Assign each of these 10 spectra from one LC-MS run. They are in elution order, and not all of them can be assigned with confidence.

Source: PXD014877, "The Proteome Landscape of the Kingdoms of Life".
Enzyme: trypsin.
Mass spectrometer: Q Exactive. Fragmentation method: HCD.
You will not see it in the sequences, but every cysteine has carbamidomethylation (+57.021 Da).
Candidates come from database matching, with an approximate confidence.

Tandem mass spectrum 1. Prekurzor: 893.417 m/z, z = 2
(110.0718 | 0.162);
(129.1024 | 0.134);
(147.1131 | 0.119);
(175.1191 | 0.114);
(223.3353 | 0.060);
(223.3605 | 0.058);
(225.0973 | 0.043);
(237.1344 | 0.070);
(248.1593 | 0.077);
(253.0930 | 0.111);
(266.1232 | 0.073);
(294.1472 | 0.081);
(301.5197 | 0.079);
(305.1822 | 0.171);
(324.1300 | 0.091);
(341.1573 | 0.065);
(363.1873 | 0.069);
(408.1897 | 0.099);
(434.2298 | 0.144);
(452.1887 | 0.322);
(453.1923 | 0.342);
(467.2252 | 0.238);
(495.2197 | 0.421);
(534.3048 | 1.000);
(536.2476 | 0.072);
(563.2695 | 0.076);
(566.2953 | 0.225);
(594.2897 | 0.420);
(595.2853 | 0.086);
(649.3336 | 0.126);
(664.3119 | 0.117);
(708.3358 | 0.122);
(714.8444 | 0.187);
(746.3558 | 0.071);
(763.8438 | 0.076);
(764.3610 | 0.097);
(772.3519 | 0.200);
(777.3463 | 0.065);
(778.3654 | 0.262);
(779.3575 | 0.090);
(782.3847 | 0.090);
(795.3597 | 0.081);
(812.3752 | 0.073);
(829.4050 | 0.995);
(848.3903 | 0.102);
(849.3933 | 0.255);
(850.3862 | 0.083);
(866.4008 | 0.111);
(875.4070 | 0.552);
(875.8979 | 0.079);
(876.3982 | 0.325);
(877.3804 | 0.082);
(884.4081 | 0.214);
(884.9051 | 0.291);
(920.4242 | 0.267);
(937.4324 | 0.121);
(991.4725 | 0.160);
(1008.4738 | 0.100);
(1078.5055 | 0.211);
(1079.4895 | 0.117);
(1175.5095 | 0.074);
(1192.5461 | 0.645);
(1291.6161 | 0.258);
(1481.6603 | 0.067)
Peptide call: IEDHVNSAAANTEEGTK (99%)
Peak assignments:
110.0718 → immonium H
129.1024 → y(1)-18
147.1131 → y(1)
225.0973 → DH-28 internal
237.1344 → HV internal
248.1593 → y(2)
253.0930 → DH internal
305.1822 → y(3)
434.2298 → y(4)
467.2252 → a(4)
495.2197 → b(4)
563.2695 → y(5)
566.2953 → a(5)
594.2897 → b(5)
664.3119 → y(6)
708.3358 → b(6)
714.8444 → y(14)(2+)
763.8438 → y(15)-17(2+)
772.3519 → y(15)(2+)
777.3463 → b(7)-18
778.3654 → y(7)
795.3597 → b(7)
848.3903 → b(8)-18
849.3933 → y(8)
866.4008 → b(8)
884.4081 → precursor-18(2+)
884.9051 → precursor-17(2+)
920.4242 → y(9)
937.4324 → b(9)
991.4725 → y(10)
1008.4738 → b(10)
1078.5055 → y(11)
1175.5095 → y(12)-17
1192.5461 → y(12)
1291.6161 → y(13)
1481.6603 → b(14)

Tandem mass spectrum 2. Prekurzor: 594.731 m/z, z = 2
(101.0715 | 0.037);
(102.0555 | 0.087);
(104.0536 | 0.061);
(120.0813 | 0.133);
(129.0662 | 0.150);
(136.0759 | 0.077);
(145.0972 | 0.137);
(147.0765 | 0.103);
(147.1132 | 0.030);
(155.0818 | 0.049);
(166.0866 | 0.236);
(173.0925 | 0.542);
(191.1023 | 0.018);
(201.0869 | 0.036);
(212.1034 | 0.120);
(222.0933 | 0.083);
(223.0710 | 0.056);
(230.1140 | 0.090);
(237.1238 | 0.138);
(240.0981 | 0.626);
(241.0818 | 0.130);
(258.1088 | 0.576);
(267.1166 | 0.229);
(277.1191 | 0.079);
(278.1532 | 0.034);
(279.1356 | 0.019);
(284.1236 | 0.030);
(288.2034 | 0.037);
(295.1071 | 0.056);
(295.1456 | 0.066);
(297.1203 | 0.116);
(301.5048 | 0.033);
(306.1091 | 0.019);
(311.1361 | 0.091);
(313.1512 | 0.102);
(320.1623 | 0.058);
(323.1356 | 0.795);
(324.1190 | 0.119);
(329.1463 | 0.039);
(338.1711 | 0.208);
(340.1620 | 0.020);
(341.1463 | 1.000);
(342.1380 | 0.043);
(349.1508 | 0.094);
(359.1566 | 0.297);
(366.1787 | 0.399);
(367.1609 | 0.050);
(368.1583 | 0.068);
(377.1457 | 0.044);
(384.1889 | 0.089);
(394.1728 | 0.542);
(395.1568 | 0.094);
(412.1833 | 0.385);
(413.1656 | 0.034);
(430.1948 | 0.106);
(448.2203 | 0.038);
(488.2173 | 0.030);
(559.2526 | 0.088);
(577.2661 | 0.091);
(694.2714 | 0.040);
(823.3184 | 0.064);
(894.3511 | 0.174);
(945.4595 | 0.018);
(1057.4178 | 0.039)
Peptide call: MYAEGDDEMK (90%)
Peak assignments:
102.0555 → immonium E
104.0536 → immonium M
136.0759 → immonium Y
147.1132 → y(1)
267.1166 → a(2)
278.1532 → y(2)
295.1071 → b(2)
694.2714 → y(6)
823.3184 → y(7)
894.3511 → y(8)
1057.4178 → y(9)

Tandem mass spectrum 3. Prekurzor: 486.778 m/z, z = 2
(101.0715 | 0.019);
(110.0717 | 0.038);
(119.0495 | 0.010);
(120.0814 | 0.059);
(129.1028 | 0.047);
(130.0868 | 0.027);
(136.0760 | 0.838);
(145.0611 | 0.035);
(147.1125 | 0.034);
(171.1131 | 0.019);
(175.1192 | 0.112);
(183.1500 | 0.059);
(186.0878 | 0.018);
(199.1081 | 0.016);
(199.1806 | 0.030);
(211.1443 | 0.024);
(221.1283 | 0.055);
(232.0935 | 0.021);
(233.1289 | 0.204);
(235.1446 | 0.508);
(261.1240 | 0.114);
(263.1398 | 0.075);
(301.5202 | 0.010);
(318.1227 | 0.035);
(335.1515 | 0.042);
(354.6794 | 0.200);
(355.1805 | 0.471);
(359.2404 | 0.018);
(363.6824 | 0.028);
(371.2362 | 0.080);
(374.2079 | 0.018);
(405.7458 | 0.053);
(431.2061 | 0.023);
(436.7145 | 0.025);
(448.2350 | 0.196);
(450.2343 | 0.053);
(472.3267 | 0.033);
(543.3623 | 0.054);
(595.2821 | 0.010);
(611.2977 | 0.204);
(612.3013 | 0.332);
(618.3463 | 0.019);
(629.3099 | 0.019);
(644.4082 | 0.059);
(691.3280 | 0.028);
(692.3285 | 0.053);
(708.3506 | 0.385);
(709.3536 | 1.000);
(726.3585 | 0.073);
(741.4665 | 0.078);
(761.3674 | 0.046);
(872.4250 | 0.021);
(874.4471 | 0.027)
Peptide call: SGSPTALALR (90%)
Peak assignments:
145.0611 → b(2)
175.1192 → y(1)
232.0935 → b(3)
359.2404 → y(3)
371.2362 → y(7)(2+)
405.7458 → y(8)-18(2+)
472.3267 → y(4)
543.3623 → y(5)
644.4082 → y(6)
741.4665 → y(7)

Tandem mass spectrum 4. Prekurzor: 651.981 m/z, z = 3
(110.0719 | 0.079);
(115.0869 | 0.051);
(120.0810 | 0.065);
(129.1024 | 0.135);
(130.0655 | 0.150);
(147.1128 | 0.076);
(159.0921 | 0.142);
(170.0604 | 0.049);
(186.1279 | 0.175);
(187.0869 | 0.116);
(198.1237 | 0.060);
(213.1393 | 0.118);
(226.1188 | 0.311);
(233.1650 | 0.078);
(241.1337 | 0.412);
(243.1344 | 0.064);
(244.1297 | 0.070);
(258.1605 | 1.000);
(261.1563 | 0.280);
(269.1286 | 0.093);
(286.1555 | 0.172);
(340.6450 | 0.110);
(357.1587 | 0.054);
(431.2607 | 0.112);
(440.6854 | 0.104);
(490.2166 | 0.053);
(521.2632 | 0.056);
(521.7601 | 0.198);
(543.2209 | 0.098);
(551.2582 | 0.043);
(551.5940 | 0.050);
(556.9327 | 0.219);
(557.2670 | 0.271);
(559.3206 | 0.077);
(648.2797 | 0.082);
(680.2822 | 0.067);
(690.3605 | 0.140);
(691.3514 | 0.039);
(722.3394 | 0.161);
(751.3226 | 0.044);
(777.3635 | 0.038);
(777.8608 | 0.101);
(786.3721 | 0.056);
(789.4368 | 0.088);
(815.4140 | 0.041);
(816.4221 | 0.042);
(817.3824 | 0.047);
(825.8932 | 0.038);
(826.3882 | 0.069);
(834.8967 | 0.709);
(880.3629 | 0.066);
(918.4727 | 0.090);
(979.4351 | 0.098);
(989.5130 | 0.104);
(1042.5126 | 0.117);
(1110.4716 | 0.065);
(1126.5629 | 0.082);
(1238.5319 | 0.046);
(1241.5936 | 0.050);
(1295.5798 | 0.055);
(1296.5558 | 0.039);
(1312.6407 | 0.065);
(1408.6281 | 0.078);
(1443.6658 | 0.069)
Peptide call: WVPQMADHAEVMQGINK (99%)
Peak assignments:
110.0719 → immonium H
129.1024 → y(1)-18
147.1128 → y(1)
159.0921 → immonium W
198.1237 → PQ-28 internal
226.1188 → PQ internal
244.1297 → y(2)-17
258.1605 → a(2)
261.1563 → y(2)
286.1555 → b(2)
357.1587 → PQM internal
431.2607 → y(4)
543.2209 → PQMAD internal
556.9327 → y(15)(3+)
557.2670 → y(15)(3+) isotope
559.3206 → y(5)
680.2822 → PQMADH internal
690.3605 → y(6)
722.3394 → y(13)(2+)
777.3635 → y(14)-18(2+)
777.8608 → y(14)-17(2+)
786.3721 → y(14)(2+)
789.4368 → y(7)
825.8932 → y(15)-18(2+)
826.3882 → y(15)-17(2+)
834.8967 → y(15)(2+)
918.4727 → y(8)
989.5130 → y(9)
1126.5629 → y(10)
1241.5936 → y(11)
1312.6407 → y(12)
1443.6658 → y(13)

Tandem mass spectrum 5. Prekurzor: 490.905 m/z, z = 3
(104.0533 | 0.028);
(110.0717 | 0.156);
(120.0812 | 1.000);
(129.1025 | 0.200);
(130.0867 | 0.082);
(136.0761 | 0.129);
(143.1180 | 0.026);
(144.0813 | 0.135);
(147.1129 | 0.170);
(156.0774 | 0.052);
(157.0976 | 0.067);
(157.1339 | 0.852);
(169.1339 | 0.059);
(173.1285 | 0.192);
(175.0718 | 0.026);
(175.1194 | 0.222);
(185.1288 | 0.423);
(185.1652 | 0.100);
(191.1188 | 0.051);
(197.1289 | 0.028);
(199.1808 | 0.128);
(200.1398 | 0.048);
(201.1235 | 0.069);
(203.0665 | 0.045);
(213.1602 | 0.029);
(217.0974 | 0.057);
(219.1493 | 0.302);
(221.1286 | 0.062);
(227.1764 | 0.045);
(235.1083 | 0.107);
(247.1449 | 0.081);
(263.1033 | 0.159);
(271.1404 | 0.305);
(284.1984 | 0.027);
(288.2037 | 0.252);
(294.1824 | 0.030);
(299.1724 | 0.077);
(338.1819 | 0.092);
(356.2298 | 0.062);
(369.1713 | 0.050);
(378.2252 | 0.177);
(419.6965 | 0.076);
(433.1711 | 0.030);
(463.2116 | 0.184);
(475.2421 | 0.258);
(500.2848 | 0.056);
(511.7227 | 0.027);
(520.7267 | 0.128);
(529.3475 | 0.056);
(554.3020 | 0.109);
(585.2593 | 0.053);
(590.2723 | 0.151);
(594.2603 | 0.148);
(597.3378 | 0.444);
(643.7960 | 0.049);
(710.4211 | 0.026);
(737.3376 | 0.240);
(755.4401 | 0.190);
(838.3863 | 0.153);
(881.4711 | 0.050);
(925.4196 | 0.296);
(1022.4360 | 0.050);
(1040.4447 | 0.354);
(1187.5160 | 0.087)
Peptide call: ALVFDSTFDHYR (99%)
Peak assignments:
110.0717 → immonium H
120.0812 → immonium F
136.0761 → immonium Y
157.1339 → a(2)
175.0718 → DS-28 internal
175.1194 → y(1)
185.1288 → b(2)
185.1652 → LV-28 internal
203.0665 → DS internal
213.1602 → LV internal
219.1493 → VF-28 internal
235.1083 → FD-28 internal
247.1449 → VF internal
263.1033 → FD internal
284.1984 → b(3)
338.1819 → y(2)
369.1713 → y(5)(2+)
419.6965 → y(6)(2+)
463.2116 → y(7)(2+)
475.2421 → y(3)
511.7227 → y(8)-18(2+)
520.7267 → y(8)(2+)
585.2593 → y(9)-18(2+)
590.2723 → y(4)
594.2603 → y(9)(2+)
643.7960 → y(10)(2+)
737.3376 → y(5)
838.3863 → y(6)
925.4196 → y(7)
1022.4360 → y(8)-18
1040.4447 → y(8)
1187.5160 → y(9)

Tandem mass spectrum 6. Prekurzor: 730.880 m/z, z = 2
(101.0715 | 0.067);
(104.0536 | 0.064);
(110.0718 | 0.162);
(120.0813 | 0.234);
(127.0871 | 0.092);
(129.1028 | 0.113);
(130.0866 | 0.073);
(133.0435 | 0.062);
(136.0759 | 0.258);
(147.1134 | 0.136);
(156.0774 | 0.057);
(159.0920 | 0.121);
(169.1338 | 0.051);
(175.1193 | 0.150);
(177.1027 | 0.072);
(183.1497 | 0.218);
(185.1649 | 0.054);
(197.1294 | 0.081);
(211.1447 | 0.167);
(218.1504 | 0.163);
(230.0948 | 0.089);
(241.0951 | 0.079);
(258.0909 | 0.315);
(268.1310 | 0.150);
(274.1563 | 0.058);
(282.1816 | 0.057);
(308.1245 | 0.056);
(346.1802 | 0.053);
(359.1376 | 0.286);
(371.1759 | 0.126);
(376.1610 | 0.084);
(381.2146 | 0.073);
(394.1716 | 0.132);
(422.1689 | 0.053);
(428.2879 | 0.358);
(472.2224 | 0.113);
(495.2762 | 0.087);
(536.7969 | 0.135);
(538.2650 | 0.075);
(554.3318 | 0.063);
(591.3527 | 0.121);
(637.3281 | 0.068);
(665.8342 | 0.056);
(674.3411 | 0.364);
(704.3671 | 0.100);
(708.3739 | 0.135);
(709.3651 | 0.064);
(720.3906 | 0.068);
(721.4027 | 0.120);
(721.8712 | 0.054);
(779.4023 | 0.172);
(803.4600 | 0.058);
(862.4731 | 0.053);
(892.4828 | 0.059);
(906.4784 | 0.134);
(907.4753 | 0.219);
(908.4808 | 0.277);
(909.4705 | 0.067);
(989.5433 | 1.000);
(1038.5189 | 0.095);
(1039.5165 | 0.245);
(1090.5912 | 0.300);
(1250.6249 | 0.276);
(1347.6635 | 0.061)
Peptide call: IPCTPLAAVAYER (99%)
Peak assignments:
133.0435 → immonium C(cam)
136.0759 → immonium Y
175.1193 → y(1)
183.1497 → a(2)
211.1447 → b(2)
230.0948 → PC-28 internal
258.0909 → PC internal
282.1816 → PLA internal
346.1802 → y(6)-17(2+)
359.1376 → PCT internal
371.1759 → b(3)
472.2224 → b(4)
495.2762 → y(9)(2+)
536.7969 → y(10)-18(2+)
538.2650 → y(4)
637.3281 → y(5)
665.8342 → y(12)-17(2+)
674.3411 → y(12)(2+)
708.3739 → y(6)
721.8712 → precursor-18(2+)
779.4023 → y(7)
892.4828 → y(8)
989.5433 → y(9)
1090.5912 → y(10)
1250.6249 → y(11)
1347.6635 → y(12)

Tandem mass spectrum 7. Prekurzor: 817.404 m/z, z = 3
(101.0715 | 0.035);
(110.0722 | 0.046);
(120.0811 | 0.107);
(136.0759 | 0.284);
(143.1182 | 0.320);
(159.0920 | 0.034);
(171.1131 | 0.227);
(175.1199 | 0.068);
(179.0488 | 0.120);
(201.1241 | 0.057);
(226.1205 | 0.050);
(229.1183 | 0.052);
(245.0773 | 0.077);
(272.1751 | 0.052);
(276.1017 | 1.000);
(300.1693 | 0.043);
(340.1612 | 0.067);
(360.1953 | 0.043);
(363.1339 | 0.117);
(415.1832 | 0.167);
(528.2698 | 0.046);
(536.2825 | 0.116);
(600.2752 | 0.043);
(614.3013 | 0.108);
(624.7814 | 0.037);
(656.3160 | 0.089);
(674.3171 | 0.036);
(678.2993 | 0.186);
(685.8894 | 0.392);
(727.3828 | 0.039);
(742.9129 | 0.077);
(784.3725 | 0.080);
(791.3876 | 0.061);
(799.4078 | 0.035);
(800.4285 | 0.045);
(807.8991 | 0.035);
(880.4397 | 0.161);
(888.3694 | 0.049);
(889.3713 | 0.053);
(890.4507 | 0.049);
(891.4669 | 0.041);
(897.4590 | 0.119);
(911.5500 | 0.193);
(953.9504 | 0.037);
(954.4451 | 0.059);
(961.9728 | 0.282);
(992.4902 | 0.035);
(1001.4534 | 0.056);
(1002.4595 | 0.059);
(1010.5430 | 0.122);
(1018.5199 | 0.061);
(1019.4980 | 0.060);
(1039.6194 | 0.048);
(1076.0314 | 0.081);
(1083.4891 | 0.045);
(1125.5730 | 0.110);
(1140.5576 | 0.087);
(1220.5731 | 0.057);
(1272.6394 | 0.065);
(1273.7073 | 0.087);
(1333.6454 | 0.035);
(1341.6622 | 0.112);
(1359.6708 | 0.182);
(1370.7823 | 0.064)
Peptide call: AVEDIYCDNPPHQPVAVALWR (99%)
Peak assignments:
101.0715 → immonium Q
110.0722 → immonium H
136.0759 → immonium Y
143.1182 → a(2)
159.0920 → immonium W
171.1131 → b(2)
175.1199 → y(1)
201.1241 → VE-28 internal
226.1205 → QP internal
229.1183 → VE internal
245.0773 → ED internal
415.1832 → b(4)
528.2698 → b(5)
685.8894 → y(12)(2+)
742.9129 → y(13)(2+)
800.4285 → y(14)(2+)
880.4397 → y(15)(2+)
911.5500 → y(8)
961.9728 → y(16)(2+)
1018.5199 → y(17)(2+)
1039.6194 → y(9)
1076.0314 → y(18)(2+)
1140.5576 → y(19)(2+)
1273.7073 → y(11)
1370.7823 → y(12)

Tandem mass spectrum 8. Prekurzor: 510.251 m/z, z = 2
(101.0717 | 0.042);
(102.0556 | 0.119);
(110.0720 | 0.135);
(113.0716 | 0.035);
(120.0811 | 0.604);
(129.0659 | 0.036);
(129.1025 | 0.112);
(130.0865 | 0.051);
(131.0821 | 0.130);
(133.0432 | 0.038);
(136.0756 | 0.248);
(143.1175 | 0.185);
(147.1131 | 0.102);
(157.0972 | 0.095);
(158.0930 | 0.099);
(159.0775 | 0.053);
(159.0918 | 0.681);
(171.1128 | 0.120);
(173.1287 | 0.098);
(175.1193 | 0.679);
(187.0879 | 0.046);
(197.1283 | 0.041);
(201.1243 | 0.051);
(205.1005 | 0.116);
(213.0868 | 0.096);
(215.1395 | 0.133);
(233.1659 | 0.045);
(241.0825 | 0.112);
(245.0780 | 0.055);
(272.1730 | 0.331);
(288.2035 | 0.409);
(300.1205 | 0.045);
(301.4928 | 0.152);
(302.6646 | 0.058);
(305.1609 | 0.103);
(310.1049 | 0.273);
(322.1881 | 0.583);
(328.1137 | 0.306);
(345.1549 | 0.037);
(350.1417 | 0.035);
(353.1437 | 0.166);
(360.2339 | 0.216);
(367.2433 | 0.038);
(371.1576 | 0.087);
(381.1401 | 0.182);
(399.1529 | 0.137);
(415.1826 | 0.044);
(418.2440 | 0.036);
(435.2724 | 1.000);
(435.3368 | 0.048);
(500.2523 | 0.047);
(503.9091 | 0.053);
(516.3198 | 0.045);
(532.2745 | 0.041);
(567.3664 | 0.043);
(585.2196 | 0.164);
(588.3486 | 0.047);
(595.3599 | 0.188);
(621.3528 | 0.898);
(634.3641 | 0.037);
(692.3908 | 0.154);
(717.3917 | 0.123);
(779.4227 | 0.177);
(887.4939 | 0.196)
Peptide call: (-17.03)-QESAWIFR (50%); (-17.03)-QESAWLFR (50%)
These differ only by I and L, which have the same mass.
Peak assignments under the best match:
101.0717 → immonium Q
102.0556 → immonium E
120.0811 → immonium F
131.0821 → SA-28 internal
158.0930 → y(1)-17
159.0775 → SA internal
159.0918 → immonium W
175.1193 → y(1)
213.0868 → a(2)
241.0825 → b(2)
300.1205 → a(3)
302.6646 → y(4)-17(2+)
305.1609 → y(2)-17
310.1049 → b(3)-18
322.1881 → y(2)
328.1137 → b(3)
345.1549 → SAW internal
371.1576 → a(4)
381.1401 → b(4)-18
399.1529 → b(4)
418.2440 → y(3)-17
435.2724 → y(3)
621.3528 → y(4)
692.3908 → y(5)
779.4227 → y(6)

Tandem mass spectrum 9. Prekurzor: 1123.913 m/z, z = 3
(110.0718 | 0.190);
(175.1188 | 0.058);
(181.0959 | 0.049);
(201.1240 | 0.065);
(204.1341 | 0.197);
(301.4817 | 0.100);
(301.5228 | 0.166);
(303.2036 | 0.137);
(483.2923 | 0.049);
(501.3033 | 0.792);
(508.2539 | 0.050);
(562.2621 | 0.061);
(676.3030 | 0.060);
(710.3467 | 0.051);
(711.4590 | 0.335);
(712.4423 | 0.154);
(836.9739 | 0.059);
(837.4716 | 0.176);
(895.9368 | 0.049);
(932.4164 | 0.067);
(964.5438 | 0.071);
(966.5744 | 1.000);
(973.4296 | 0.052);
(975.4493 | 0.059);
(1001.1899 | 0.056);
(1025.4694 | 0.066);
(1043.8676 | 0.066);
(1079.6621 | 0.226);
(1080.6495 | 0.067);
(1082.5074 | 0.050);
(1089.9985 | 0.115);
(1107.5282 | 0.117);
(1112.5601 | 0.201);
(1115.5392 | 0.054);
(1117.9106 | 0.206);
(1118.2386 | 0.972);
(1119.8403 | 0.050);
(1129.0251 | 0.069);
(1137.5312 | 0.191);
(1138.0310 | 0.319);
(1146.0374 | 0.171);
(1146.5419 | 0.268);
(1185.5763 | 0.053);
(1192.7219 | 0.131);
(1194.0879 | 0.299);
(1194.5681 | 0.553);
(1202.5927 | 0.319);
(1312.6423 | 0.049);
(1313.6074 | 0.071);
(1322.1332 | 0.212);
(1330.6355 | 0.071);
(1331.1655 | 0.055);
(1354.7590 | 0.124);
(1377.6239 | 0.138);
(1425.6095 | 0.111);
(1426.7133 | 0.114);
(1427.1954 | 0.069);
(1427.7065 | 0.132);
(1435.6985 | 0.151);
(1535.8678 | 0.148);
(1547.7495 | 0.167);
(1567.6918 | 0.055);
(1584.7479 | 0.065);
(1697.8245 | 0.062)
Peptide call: QLEHANQQSGFSDAALHNTQLLPSAPLPTVGK (90%)
Peak assignments:
110.0718 → immonium H
201.1240 → TV internal
204.1341 → y(2)
303.2036 → y(3)
483.2923 → y(5)-18
501.3033 → y(5)
508.2539 → b(4)
562.2621 → b(5)-17
676.3030 → b(6)-17
836.9739 → y(16)(2+)
932.4164 → b(8)-17
964.5438 → y(19)(2+)
966.5744 → y(10)
1025.4694 → b(19)(2+)
1079.6621 → y(11)
1117.9106 → precursor-18(3+)
1118.2386 → precursor-17(3+)
1137.5312 → b(21)-17(2+)
1138.0310 → b(21)-17(2+) isotope
1146.0374 → b(21)(2+)
1146.5419 → b(21)(2+) isotope
1192.7219 → y(12)
1194.0879 → b(22)-17(2+)
1202.5927 → b(22)(2+)
1425.6095 → b(13)-17
1426.7133 → b(27)-17(2+)
1535.8678 → y(15)
1567.6918 → b(15)-17

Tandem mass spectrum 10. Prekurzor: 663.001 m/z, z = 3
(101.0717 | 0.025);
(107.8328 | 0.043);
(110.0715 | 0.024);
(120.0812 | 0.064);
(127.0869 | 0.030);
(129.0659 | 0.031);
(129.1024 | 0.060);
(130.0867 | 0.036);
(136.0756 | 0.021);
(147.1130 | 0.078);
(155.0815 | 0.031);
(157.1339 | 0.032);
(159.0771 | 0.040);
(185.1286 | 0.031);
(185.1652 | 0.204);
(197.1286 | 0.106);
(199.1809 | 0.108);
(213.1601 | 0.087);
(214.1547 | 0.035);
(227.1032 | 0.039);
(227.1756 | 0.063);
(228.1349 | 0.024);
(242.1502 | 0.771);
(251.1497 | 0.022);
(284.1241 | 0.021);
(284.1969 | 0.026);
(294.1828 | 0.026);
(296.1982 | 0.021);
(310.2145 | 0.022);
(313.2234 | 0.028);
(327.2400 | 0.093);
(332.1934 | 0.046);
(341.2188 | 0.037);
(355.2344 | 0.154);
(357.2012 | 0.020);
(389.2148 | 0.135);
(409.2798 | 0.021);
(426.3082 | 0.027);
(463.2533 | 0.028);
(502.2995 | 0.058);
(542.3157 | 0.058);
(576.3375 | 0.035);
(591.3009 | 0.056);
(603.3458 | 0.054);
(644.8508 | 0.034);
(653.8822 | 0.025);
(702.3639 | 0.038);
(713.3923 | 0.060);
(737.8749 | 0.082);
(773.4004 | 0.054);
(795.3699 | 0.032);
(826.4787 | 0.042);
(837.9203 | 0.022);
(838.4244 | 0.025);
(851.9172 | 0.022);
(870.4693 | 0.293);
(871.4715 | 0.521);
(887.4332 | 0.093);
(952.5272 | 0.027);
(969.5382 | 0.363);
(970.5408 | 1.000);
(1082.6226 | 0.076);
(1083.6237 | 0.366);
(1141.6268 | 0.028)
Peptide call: TGGPEAADFSDILHLGTSAK (90%)
Peak assignments:
110.0715 → immonium H
120.0812 → immonium F
129.1024 → y(1)-18
130.0867 → y(1)-17
147.1130 → y(1)
159.0771 → b(2)
357.2012 → y(7)(2+)
463.2533 → y(5)
576.3375 → y(6)
591.3009 → y(17)(3+)
644.8508 → y(12)(2+)
702.3639 → y(13)(2+)
713.3923 → y(7)
737.8749 → y(14)(2+)
773.4004 → y(15)(2+)
826.4787 → y(8)
837.9203 → y(16)(2+)
838.4244 → y(16)(2+) isotope
1141.6268 → y(11)